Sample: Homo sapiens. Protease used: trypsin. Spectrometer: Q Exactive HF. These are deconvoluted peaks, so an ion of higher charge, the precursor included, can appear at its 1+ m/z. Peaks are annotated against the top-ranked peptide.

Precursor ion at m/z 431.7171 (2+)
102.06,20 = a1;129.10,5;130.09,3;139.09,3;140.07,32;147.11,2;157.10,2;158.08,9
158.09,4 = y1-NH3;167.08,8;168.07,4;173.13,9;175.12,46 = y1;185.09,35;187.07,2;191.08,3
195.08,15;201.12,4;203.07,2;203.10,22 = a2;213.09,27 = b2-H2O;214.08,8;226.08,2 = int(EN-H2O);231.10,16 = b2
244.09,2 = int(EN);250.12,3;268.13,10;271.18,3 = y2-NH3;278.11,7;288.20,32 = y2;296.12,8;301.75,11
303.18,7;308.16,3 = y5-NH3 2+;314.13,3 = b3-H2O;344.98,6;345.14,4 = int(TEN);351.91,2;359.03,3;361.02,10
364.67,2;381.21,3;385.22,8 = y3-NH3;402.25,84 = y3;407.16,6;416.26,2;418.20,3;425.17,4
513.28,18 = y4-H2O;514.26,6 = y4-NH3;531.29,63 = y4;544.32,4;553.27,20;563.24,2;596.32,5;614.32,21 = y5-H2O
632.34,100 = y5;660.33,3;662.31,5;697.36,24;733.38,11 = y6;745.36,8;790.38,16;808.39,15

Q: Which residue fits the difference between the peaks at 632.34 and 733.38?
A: Gap of 101.04 observed, consistent with residue mass 101.05 for threonine (T).

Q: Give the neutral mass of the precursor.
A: The value is 861.420 Da, the product of (m/z − 1.00728) and 2.

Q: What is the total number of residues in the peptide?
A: Residue count: 7.

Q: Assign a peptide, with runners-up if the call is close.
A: ETTENIR (0.99)

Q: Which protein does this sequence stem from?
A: Polymerase delta-interacting protein 2 (POLDIP2, Q9Y2S7), residues 236 to 242.

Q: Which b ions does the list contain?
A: b2.

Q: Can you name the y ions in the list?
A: y1, y2, y3, y4, y5 and y6.